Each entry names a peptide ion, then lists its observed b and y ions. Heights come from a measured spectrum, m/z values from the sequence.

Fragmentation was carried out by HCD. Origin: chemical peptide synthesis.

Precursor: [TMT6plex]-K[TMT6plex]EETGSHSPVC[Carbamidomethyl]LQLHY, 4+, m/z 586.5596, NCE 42
182.081 19 y(1)
294.218 6 b(1)++
319.140 53 y(2)
358.739 10 b(2)++
409.896 8 b(7)+++
423.260 17 b(3)++
432.224 10 y(3)
438.907 31 b(8)+++
471.258 16 b(9)+++
473.784 13 b(4)++
502.295 50 b(5)++
504.280 13 b(10)+++
515.263 9 y(8)++
543.256 3 y(14)+++
545.811 100 b(6)++
557.624 6 b(11)+++
587.428 15 b(1)
595.319 4 b(12)+++
614.340 25 b(7)++
657.856 22 b(8)++
673.367 5 y(5)
706.383 7 b(9)++
755.917 4 b(10)++
833.397 7 y(6)
845.513 3 b(3)
932.466 4 y(7)
1003.582 4 b(5)
1029.519 4 y(8)
1090.615 7 b(6)

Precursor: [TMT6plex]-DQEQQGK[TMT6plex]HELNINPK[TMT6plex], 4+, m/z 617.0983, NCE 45
237.168 16 y(2)++
345.197 30 b(1)
376.276 64 y(1)
470.589 33 b(8)+++
473.256 33 b(2)
473.328 100 y(2)
513.604 18 b(9)+++
551.298 5 b(10)+++
587.371 12 y(3)
589.313 8 b(11)+++
602.298 33 b(3)
636.851 39 b(7)++
700.456 2 y(4)
705.380 6 b(8)++
730.357 13 b(4)
769.902 3 b(9)++
814.498 1 y(5)
826.444 1 b(10)++
858.415 4 b(5)
883.465 3 b(11)++
915.437 4 b(6)

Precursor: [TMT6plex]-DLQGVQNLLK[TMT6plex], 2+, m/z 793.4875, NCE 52
345.197 100 b(1)
376.276 15 y(1)
458.281 24 b(2)
489.360 6 y(2)
586.340 28 b(3)
602.444 2 y(3)
643.361 32 b(4)
742.430 7 b(5)
870.488 4 b(6)
984.531 2 b(7)

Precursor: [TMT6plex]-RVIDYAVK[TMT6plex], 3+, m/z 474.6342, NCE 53
193.639 96 b(1)++
243.174 18 b(2)++
299.716 13 b(3)++
357.229 100 b(4)++
376.276 67 y(1)
386.271 29 b(1)
438.761 5 b(5)++
475.344 22 y(2)
485.340 11 b(2)
546.381 9 y(3)
598.424 6 b(3)
709.445 2 y(4)
713.451 24 b(4)
876.514 3 b(5)

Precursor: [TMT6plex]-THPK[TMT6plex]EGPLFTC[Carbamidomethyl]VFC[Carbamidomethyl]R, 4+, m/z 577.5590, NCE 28
175.119 8 y(1)
234.642 3 b(2)++
241.613 3 y(3)++
291.147 3 y(4)++
308.201 5 b(4)+++
331.218 3 b(1)
335.150 8 y(2)
351.215 8 b(5)+++
370.222 37 b(6)+++
371.162 14 y(5)++
402.573 36 b(7)+++
421.686 17 y(6)++
440.268 100 b(8)+++
461.797 10 b(4)++
468.277 21 b(2)
482.218 53 y(3)
489.290 61 b(9)+++
495.220 5 y(7)++
522.973 27 b(10)+++
526.319 13 b(5)++
554.829 28 b(6)++
576.317 13 b(11)+++
581.286 44 y(4)
603.356 3 b(7)++
609.339 3 b(12)+++
613.986 3 y(13)+++
659.898 43 b(8)++
733.432 26 b(9)++
741.317 40 y(5)
783.956 8 b(10)++
842.365 33 y(6)
863.971 3 b(11)++
913.505 1 b(12)++
920.476 1 y(13)++
989.433 11 y(7)
1102.517 1 y(8)
1199.570 1 y(9)

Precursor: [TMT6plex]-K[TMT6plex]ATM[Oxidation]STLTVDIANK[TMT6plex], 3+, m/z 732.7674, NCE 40
294.218 7 b(1)++
329.736 7 b(2)++
376.276 53 y(1)
380.260 26 b(3)++
453.778 10 b(4)++
490.319 65 y(2)
497.294 17 b(5)++
547.818 40 b(6)++
561.356 100 y(3)
587.428 15 b(1)
602.361 2 y(9)++
604.360 23 b(7)++
645.877 18 y(10)++
654.883 13 b(8)++
658.465 9 b(2)
674.440 60 y(4)
759.513 9 b(3)
761.931 18 b(10)++
789.467 64 y(5)
888.535 30 y(6)
906.548 3 b(4)
911.013 1 b(13)++
989.583 34 y(7)
993.580 2 b(5)
1094.628 4 b(6)
1102.667 9 y(8)
1203.715 4 y(9)
1207.712 2 b(7)
1290.747 3 y(10)
1522.855 2 b(10)

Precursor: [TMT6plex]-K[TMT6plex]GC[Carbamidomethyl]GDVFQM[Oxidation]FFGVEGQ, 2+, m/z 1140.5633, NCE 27
147.076 6 y(1)
204.098 6 y(2)
333.140 8 y(3)
432.209 3 y(4)
489.230 9 y(5)
587.428 10 b(1)
636.299 16 y(6)
644.450 2 b(2)
675.866 9 b(8)++
749.383 20 b(9)++
783.367 10 y(7)
804.480 2 b(3)
822.918 39 b(10)++
861.502 2 b(4)
896.452 61 b(11)++
924.963 63 b(12)++
930.403 5 y(8)
974.497 100 b(13)++
976.529 24 b(5)
1039.018 75 b(14)++
1058.461 3 y(9)
1067.529 29 b(15)++
1075.597 12 b(6)
1222.665 14 b(7)
1304.598 2 y(11)
1350.724 12 b(8)
1497.759 6 b(9)
1644.828 4 b(10)
1791.896 2 b(11)

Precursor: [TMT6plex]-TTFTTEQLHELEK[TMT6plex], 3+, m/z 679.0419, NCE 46
331.218 48 b(1)
376.276 100 y(1)
432.266 79 b(2)
442.756 7 y(5)++
505.318 55 y(2)
579.334 58 b(3)
618.402 56 y(3)
680.382 52 b(4)
747.445 40 y(4)
781.429 35 b(5)
884.504 13 y(5)
910.472 41 b(6)
997.588 1 y(6)
1038.531 28 b(7)
1151.615 4 b(8)

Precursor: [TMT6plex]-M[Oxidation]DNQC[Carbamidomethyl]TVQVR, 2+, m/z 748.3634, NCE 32
175.119 70 y(1)
274.187 9 y(2)
377.206 13 b(1)
402.246 13 y(3)
492.233 36 b(2)
501.314 15 y(4)
602.362 8 y(5)
606.275 6 b(3)
734.334 13 b(4)
762.393 18 y(6)
890.451 17 y(7)
894.365 8 b(5)
995.412 15 b(6)
1004.494 100 y(8)
1094.481 18 b(7)
1119.521 47 y(9)
1222.539 14 b(8)
1321.608 16 b(9)

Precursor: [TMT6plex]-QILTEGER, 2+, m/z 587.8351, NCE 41
175.119 100 y(1)
304.162 4 y(2)
358.229 60 b(1)
361.183 33 y(3)
471.313 42 b(2)
490.226 4 y(4)
584.397 28 b(3)
591.273 9 y(5)
685.445 16 b(4)
704.357 14 y(6)
814.487 9 b(5)
817.441 16 y(7)
871.509 11 b(6)

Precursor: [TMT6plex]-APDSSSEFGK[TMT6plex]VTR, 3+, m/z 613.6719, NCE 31
175.119 26 y(1)
276.167 3 y(2)
301.207 54 b(1)
366.750 1 y(4)++
375.235 2 y(3)
395.261 4 y(5)++
468.795 46 y(6)++
513.287 49 b(3)
533.316 3 y(7)++
576.832 3 y(8)++
600.319 5 b(4)
663.864 100 y(10)++
687.351 7 b(5)
721.378 4 y(11)++
732.890 13 b(10)++
769.904 100 y(12)++
774.383 7 b(6)
782.425 11 b(11)++
789.514 3 y(5)
832.948 27 b(12)++
903.426 25 b(7)
936.583 4 y(6)
1065.625 1 y(7)
1152.657 2 y(8)